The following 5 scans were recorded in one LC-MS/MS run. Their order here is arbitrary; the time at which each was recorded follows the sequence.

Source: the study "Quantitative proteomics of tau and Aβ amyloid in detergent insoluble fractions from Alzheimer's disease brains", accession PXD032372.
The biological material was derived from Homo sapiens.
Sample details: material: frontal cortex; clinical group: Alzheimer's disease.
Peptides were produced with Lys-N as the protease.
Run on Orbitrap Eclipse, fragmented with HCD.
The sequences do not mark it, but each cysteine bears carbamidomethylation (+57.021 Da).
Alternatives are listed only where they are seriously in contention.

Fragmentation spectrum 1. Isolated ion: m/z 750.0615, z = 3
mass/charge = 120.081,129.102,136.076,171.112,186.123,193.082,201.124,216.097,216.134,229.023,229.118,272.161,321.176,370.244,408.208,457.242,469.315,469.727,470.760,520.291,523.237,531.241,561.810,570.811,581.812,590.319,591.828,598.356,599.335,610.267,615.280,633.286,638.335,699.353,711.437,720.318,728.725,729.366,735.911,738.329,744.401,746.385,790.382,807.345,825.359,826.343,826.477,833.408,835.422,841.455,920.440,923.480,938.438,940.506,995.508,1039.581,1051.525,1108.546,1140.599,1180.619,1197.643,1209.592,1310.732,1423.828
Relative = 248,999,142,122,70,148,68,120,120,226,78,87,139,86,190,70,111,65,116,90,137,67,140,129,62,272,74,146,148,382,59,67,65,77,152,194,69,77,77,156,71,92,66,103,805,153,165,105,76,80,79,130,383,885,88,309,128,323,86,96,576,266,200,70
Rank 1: KLQVELDNVTGLLSQSDSKSS
Confidence: 99%
Explained peaks:
193.08 y2
321.18 y3
408.21 y4
523.24 y5
610.27 y6
738.33 y7
825.36 y8
938.44 y9
469.73 y9^2
1051.53 y10
1108.55 y11
1209.59 y12
370.24 b3
469.32 b4
598.36 b5
711.44 b6
826.48 b7
940.51 b8
470.76 b8^2
1039.58 b9
520.29 b9^2
570.81 b10^2
1197.64 b11
599.34 b11^2
1310.73 b12
1423.83 b13
720.32 y7-18
807.35 y8-18
920.44 y9-18
923.48 b8-17
561.81 b10-18^2
1180.62 b11-17
590.32 b11-18^2
171.11 int. GL
201.12 int. VT
216.10 int. SQ
216.13 int. SK
229.12 int. VE
272.16 int. TGL
Retention time: 83.4 min

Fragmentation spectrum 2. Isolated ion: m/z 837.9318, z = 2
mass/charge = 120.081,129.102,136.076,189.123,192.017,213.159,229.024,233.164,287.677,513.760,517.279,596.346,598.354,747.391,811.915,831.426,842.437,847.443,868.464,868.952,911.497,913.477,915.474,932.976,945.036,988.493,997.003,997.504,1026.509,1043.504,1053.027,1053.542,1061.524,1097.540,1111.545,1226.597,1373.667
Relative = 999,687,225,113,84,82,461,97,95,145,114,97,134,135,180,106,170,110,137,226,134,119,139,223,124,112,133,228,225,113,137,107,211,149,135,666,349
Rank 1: KLQLDSPEDAEFIVA
Confidence: 99%
Explained peaks:
189.12 y2
598.35 b5
911.50 b8
1026.51 b9
513.76 b9^2
1097.54 b10
1226.60 b11
1373.67 b12
120.08 F immonium
Retention time: 89.1 min

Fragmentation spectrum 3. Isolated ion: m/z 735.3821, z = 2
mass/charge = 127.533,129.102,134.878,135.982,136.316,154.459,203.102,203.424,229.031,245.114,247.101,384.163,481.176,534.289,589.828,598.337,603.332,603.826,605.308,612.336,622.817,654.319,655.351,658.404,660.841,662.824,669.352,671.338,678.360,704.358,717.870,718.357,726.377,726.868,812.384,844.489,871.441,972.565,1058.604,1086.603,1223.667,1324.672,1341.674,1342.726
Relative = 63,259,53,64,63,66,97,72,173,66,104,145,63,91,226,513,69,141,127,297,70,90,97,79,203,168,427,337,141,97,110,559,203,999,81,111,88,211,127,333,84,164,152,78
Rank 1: KPYLRSVQNHNN
Confidence: 99%
Explained peaks:
247.10 y2
384.16 y3
622.82 y10^2
1341.67 y11
671.34 y11^2
658.40 b5
972.57 b8
1086.60 b9
1223.67 b10
612.34 b10^2
669.35 b11^2
481.18 y4-17
662.82 y11-17^2
603.33 b10-18^2
603.83 b10-17^2
660.84 b11-17^2
1058.60 a9
726.38 p-18^2
726.87 p-17^2
Retention time: 19.6 min

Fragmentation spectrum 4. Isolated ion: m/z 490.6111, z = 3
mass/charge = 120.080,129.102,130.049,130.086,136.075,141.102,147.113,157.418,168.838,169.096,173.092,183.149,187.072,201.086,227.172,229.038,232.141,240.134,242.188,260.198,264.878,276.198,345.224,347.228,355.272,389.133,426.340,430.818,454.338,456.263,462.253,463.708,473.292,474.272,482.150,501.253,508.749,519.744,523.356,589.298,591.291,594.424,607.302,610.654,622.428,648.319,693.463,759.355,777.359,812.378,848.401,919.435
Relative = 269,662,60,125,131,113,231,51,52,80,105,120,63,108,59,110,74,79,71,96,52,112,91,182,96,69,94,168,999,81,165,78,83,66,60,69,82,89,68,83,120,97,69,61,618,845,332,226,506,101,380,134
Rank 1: KLLVPAAEGEDSLK
Confidence: 99%
Explained peaks:
147.11 y1
260.20 y2
347.23 y3
462.25 y4
591.29 y5
648.32 y6
777.36 y7
848.40 y8
919.44 y9
508.75 y10^2
242.19 b2
355.27 b3
454.34 b4
276.20 b5^2
622.43 b6
693.46 b7
129.10 y1-18
130.09 y1-17
759.36 y7-18
426.34 a4
141.10 int. PA-28
169.10 int. PA
173.09 int. AE-28
187.07 int. EG
201.09 int. AE
240.13 int. PAA
389.13 int. GEDS
Retention time: 50.6 min

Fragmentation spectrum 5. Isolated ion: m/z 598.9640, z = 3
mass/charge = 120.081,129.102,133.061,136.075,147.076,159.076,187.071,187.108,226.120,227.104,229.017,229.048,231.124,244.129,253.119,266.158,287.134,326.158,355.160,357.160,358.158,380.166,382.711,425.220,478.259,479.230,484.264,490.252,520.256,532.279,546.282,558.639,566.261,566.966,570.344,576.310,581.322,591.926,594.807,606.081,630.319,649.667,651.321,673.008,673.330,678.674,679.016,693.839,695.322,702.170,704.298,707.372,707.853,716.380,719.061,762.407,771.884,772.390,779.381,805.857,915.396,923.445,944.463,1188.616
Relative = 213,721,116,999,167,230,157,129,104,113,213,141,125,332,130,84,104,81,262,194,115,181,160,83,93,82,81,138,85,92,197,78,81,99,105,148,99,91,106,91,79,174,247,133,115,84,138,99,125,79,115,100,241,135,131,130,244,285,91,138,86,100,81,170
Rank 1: KHGAGAEISTVHPEQYA
Confidence: 99%
Explained peaks:
253.12 y2
944.46 y8
266.16 b2
226.12 b5^2
651.32 b7
326.16 b7^2
382.71 b8^2
1188.62 b12
594.81 b12^2
707.85 b14^2
771.88 b15^2
355.16 int. PEQ
136.08 Y immonium
772.39 b15^2+i
Retention time: 35.9 min